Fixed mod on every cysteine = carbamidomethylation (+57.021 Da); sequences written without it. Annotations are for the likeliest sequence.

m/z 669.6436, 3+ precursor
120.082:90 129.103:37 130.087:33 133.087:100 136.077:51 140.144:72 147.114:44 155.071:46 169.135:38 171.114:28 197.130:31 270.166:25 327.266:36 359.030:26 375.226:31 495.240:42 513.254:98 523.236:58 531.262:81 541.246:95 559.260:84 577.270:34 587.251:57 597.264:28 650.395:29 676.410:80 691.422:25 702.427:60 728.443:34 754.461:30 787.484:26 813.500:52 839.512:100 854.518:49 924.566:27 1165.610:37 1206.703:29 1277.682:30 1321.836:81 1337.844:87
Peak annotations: 147.11 = y1 +K, 375.23 = y3 +LD, 129.10 = y1-H2O, 130.09 = y1-NH3, 120.08 = immonium F, 136.08 = immonium Y
What it could be:
1. SNEYQLIDCAQYFLDK (60%)
2. another sequence or form (40%)

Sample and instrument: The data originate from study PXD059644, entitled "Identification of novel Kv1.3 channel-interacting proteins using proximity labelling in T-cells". Organism of origin: Homo sapiens. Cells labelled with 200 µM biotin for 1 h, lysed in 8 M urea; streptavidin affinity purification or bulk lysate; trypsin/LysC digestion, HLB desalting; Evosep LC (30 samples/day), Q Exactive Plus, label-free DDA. Sample conditions: strain: Jurkat clone E6-1; material: cells; medium: RPMI-1640 with 10% FBS. enzyme=trypsin. Fragments with a clear isotope pattern were recalculated as singly charged ions.